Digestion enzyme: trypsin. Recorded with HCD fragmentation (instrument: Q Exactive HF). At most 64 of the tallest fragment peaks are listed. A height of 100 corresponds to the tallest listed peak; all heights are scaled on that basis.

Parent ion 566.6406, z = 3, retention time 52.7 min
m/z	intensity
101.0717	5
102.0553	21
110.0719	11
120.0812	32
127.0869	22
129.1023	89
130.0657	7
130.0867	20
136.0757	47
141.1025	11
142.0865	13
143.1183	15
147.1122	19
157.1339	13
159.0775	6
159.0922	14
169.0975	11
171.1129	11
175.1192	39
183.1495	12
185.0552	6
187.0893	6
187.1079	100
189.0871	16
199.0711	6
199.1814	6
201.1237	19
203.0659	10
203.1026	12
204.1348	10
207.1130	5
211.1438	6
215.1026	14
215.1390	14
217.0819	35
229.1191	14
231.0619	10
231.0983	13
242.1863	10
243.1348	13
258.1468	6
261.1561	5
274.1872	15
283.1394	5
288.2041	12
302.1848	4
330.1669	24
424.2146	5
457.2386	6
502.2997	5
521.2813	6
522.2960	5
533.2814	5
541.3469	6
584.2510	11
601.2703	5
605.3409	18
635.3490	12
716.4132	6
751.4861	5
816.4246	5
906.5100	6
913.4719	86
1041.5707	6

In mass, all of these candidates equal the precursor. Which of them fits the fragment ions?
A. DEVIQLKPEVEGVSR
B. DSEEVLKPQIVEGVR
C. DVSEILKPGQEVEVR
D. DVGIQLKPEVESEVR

C, sequence DVSEILKPGQEVEVR. Looking at matched b and y ions, we get 1 for A, 3 for B, 9 for C and 4 for D.

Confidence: confident
Annotated peaks:
mz,ion
101.07,imm(Q)
102.06,imm(E)
175.12,y1
187.11,a2
215.10,b2
243.13,y4-17^2+
274.19,y2
283.14,internal PGQ
330.17,internal SEI
457.24,y8^2+
502.30,y4
521.28,y9^2+
816.42,y7
913.47,y8
1041.57,y9